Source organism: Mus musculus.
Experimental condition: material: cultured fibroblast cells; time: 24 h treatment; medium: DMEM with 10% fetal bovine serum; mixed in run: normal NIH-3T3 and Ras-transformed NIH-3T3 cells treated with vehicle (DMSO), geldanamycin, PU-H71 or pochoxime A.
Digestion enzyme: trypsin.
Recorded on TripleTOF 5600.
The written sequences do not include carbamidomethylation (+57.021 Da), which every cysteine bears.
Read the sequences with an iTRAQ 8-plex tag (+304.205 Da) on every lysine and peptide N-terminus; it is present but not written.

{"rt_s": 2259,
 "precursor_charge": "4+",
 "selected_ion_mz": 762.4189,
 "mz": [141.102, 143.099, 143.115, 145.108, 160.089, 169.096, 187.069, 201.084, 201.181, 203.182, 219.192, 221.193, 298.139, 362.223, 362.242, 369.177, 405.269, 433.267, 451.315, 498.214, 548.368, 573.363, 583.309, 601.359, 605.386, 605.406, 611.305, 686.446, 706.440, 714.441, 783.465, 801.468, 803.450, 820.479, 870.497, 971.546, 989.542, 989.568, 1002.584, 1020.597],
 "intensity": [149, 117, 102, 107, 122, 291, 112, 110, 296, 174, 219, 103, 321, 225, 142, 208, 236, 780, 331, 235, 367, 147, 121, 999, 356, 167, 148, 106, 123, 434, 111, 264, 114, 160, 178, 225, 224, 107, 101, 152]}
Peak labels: 141.102: AP-CO internal | 169.096: AP internal | 187.069: GE internal | 298.139: PAE internal | 369.177: PAEA internal | 405.269: a2 | 433.267: b2 | 451.315: y1 | 498.214: PAEAE internal | 548.368: y2 | 573.363: a4 | 601.359: b4 | 605.386: y3 | 686.446: a5 | 706.440: y4 | 714.441: b5 | 783.465: b6-H2O | 801.468: b6 | 803.450: y5-NH3 | 820.479: y5 | 870.497: b7-H2O | 971.546: b8-H2O | 989.568: b8 | 1002.584: y7-H2O | 1020.597: y7
Peptide matches:
  GAPAISSTPAEAELAGEGISINTGPK 90%
Modifications: only the fixed ones | Chemical formula: C118[13C]14H220N34[15N]2O45 | Calculated mass: 3045.6444 Da | Error: +0.7 ppm | Intensity explained: 74% | Backbone bonds with an ion: 11 of 25 | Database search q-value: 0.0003 | From protein: Phosducin-like protein (Pdcl, Q9DBX2) | Location: 35-60